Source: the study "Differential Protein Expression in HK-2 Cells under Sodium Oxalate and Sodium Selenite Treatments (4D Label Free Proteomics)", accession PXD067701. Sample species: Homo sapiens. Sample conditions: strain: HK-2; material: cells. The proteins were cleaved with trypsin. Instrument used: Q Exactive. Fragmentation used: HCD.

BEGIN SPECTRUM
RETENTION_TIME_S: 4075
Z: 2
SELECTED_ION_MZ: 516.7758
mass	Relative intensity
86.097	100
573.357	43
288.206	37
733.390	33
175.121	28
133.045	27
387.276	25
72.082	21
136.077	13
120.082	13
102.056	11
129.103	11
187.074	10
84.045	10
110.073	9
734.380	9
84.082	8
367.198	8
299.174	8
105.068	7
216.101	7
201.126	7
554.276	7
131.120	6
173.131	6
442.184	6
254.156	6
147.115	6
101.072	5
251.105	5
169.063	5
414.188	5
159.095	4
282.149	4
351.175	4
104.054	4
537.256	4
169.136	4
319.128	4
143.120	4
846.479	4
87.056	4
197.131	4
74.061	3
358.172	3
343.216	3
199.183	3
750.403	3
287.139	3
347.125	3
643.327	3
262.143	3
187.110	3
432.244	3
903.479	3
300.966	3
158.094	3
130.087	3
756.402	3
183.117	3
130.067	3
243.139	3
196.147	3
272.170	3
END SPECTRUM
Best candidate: EGLC(cam)WVLR (very high)
Calculated monoisotopic mass: 1031.5222 Da
Mass error: +14.3 ppm
Matched intensity: 63%
Cleavages seen: 6 of 7
Protein: 5'-3' exoribonuclease 2 (XRN2, Q9H0D6)
Location: 544-551
Species: Homo sapiens
Specificity: one end was not made by the enzyme
Residues whose order the peaks leave open: E1-G2
Explained peaks:
72.082: imm V
84.045: imm E-H2O
86.097: imm L/I
102.056: a1
133.045: imm C(cam)
158.094: y1-NH3
159.095: imm W
169.063: b2-H2O
175.121: y1
187.074: b2
282.149: b3-H2O
288.206: y2
367.198: y5++
387.276: y3
442.184: b4-H2O
573.357: y4
733.390: y5
846.479: y6